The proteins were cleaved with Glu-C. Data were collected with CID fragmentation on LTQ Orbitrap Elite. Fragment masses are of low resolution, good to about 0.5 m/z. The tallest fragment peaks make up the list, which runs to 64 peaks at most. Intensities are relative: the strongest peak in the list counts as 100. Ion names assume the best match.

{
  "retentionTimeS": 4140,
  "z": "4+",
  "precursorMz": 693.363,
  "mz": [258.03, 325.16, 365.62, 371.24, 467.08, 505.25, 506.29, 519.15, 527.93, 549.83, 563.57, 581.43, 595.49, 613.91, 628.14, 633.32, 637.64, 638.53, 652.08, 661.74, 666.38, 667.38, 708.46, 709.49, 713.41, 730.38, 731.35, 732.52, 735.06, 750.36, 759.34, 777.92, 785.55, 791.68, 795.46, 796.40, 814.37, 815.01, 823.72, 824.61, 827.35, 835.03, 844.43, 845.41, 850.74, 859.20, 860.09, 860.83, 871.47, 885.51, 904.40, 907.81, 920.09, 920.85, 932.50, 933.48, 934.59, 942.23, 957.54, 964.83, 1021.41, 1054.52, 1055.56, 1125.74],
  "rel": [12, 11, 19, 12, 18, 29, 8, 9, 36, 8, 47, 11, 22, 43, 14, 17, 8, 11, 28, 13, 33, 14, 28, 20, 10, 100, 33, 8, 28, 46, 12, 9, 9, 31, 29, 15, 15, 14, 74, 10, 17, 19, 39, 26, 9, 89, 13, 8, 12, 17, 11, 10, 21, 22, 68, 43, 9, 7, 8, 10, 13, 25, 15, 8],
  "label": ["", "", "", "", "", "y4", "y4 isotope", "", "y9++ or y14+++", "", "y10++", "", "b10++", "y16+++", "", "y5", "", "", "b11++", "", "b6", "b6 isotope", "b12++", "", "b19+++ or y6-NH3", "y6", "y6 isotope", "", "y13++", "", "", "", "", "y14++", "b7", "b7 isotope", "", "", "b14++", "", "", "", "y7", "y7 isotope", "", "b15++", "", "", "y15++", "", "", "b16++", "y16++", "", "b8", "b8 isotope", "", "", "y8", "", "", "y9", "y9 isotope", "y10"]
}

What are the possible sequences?
1. LRVAPEEHPC[+57.0215]LLTEAPLNPKSNRE [secure, 99%]

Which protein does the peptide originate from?
Actin (act1, P10989), residues 94 to 117.

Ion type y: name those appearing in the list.
y4, y5, y6, y7, y8, y9, y10, y13, y14, y15 and y16.